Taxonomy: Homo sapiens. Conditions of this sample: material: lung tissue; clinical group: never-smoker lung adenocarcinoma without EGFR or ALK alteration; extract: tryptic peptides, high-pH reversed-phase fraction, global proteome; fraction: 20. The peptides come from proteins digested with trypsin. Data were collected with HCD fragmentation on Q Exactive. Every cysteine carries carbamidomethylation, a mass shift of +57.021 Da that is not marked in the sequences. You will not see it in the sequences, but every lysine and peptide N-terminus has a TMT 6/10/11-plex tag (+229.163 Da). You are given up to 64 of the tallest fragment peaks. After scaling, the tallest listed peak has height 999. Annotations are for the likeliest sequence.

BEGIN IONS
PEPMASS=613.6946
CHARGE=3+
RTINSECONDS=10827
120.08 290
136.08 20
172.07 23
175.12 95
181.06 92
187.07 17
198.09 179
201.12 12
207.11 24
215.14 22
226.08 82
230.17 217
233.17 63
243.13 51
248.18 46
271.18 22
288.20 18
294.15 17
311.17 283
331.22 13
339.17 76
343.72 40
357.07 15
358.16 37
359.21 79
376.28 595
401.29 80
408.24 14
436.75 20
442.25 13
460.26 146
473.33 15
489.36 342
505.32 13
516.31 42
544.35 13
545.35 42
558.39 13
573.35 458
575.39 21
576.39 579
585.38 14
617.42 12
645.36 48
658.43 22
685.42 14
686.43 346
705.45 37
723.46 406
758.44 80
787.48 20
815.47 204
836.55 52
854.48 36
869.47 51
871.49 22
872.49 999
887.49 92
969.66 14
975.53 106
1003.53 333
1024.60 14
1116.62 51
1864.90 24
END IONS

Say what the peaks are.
[(376.28, "y1"), (489.36, "y2"), (576.39, "y3"), (723.46, "y4"), (836.55, "y5"), (1024.60, "y7"), (359.21, "b1"), (460.26, "b2"), (573.35, "b3"), (686.43, "b4"), (815.47, "b5"), (872.49, "b6"), (1003.53, "b7"), (1116.62, "b8"), (705.45, "y4-H2O"), (442.25, "b2-H2O"), (854.48, "b6-H2O"), (331.22, "a1"), (545.35, "a3"), (658.43, "a4"), (787.48, "a5"), (975.53, "a7"), (187.07, "EG internal"), (201.12, "SL internal"), (215.14, "TL internal"), (243.13, "LE internal"), (120.08, "immonium F"), (230.17, "cleaved tag")]

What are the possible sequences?
1. ETLLEGMLFSLK (0.99)

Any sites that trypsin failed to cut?
No missed cleavages.

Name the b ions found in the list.
b1, b2, b3, b4, b5, b6, b7 and b8.

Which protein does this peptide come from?
Low density lipoprotein receptor adapter protein 1 (LDLRAP1, Q5SW96), residues 40 to 51.

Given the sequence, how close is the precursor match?
m/z (calc) = 613.6949; error = -0.5 ppm.